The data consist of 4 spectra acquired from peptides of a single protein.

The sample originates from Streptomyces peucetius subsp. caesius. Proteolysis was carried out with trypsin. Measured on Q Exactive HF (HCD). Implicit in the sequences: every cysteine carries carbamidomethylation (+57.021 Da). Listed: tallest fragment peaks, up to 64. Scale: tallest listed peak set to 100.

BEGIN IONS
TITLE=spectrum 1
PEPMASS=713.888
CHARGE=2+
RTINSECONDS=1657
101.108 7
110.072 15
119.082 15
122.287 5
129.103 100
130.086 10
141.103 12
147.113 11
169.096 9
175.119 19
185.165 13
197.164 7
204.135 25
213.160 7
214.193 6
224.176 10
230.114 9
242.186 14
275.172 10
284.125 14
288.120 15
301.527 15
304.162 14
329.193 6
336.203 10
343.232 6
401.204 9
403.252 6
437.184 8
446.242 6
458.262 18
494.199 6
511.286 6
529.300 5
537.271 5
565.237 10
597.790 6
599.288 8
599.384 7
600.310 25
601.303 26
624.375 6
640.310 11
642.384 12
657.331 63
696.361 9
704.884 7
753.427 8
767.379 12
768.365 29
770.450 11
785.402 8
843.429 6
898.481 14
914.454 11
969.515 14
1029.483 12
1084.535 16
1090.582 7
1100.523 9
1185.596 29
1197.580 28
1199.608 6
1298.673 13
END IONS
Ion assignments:
- 147.11: y1 +K
- 204.14: y2 +G
- 275.17: y3 +A
- 446.24: y5 +GN
- 600.31: y7 +PG
- 657.33: y8 +G
- 785.40: y9 +Q
- 898.48: y10 +L
- 969.52: y11 +A
- 1084.54: y12 +D
- 1185.60: y13 +T
- 1298.67: y14 +L
- 242.19: b2 +KL
- 343.23: b3 +T
- 458.26: b4 +D
- 529.30: b5 +A
- 642.38: b6 +L
- 770.45: b7 +Q
- 129.10: y1-H2O
- 130.09: y1-NH3
- 640.31: y8-NH3
- 768.37: y9-NH3
- 224.18: b2-H2O
- 511.29: b5-H2O
- 624.38: b6-H2O
- 753.43: b7-NH3
- 101.11: a1
- 214.19: a2
- 704.88: prec-H2O^2
- 288.12: internal TDA
- 401.20: internal LTDA
Proposed peptides:
1) KLTDALQGPGGNAGK | high

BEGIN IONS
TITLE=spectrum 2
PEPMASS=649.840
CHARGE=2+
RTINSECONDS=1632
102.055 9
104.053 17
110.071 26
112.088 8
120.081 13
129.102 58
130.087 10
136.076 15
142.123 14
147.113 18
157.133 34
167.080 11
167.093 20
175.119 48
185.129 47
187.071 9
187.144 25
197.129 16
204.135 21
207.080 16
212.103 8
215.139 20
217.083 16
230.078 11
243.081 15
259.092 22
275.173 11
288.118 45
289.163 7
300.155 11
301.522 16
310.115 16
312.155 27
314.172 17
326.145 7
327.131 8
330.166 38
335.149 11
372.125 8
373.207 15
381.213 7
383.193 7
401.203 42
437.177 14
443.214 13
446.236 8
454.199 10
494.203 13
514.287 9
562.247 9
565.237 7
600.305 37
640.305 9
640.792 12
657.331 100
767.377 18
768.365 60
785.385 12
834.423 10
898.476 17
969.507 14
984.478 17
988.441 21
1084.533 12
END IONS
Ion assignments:
- 147.11: y1 +K
- 204.14: y2 +G
- 275.17: y3 +A
- 446.24: y5 +GN
- 600.31: y7 +PG
- 657.33: y8 +G
- 785.39: y9 +Q
- 898.48: y10 +L
- 969.51: y11 +A
- 1084.53: y12 +D
- 215.14: b2 +LT
- 330.17: b3 +D
- 401.20: b4 +A
- 514.29: b5 +L
- 129.10: y1-H2O
- 130.09: y1-NH3
- 640.31: y8-NH3
- 768.37: y9-NH3
- 197.13: b2-H2O
- 312.16: b3-H2O
- 383.19: b4-H2O
- 187.14: a2
- 373.21: a4
- 157.13: internal AL-CO
- 185.13: internal AL
- 187.07: internal DA
- 212.10: internal GPG
- 217.08: internal TD
- 288.12: internal TDA
- 300.16: internal DAL
- 326.15: internal PGGN
Proposed peptides:
1) LTDALQGPGGNAGK | high

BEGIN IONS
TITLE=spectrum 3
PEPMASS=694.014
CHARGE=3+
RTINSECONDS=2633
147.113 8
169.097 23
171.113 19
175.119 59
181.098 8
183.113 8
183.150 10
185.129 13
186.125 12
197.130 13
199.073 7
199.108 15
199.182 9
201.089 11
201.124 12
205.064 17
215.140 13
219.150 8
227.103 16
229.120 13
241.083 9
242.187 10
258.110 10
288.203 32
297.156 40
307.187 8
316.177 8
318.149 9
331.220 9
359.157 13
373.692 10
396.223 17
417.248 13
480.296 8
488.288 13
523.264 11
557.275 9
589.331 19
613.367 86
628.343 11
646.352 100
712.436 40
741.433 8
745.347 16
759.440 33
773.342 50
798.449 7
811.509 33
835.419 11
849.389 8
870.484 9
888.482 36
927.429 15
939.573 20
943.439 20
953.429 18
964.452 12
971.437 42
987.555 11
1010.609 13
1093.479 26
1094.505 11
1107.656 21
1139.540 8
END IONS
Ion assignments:
- 175.12: y1 +R
- 288.20: y2 +I
- 417.25: y3 +E
- 488.29: y4 +A
- 589.33: y5 +T
- 646.35: y6 +G
- 759.44: y7 +L
- 888.48: y8 +E
- 987.56: y9 +V
- 205.06: b2 +GM(+15.99)
- 318.15: b3 +L
- 964.45: b8
- 1093.48: b9 +E
- 628.34: y6-H2O
- 741.43: y7-H2O
- 870.48: y8-H2O
- 359.16: internal GTAE
Proposed peptides:
1) GM(+15.99)LKPEYEEVELGTAEIR | high

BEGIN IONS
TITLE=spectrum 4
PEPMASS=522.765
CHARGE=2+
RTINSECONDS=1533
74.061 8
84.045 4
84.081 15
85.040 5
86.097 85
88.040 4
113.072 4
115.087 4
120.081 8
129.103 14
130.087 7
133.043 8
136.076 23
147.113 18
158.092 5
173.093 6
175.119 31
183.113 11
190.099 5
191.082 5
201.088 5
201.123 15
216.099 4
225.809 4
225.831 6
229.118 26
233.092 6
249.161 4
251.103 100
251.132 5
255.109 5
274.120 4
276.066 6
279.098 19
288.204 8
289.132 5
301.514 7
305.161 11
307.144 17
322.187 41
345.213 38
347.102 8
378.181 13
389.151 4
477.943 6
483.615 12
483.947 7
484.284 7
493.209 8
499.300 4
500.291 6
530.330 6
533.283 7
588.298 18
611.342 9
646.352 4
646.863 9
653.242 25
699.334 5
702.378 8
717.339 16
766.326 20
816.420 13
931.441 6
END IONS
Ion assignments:
- 147.11: y1 +K
- 345.21: y3 +PT
- 588.30: y6 +GAD
- 717.34: y7 +E
- 816.42: y8 +V
- 931.44: y9 +D
- 229.12: b2 +ID
- 129.10: y1-H2O
- 130.09: y1-NH3
- 699.33: y7-H2O
- 201.12: a2
- 74.06: Imm-T
- 84.05: Imm-E-H2O
- 84.08: Imm-K-NH3
- 86.10: Imm-L/I
- 88.04: Imm-D
Proposed peptides:
1) IDVEGADPTK | high
Likely interfering peptide: DYLCDACK (2+), giving b2 279.10, y2 307.14, y3 378.18, y4 493.21, y5 653.24, y6 766.33

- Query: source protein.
  Translation initiation factor IF-2 (infB, A0ABY6IDD9).

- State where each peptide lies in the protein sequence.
  KLTDALQGPGGNAGK (45-59), LTDALQGPGGNAGK (46-59), IDVEGADPTK (633-642), GMLKPEYEEVELGTAEIR (920-937).

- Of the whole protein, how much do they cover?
  In residues: 43 of 1025, or 4%.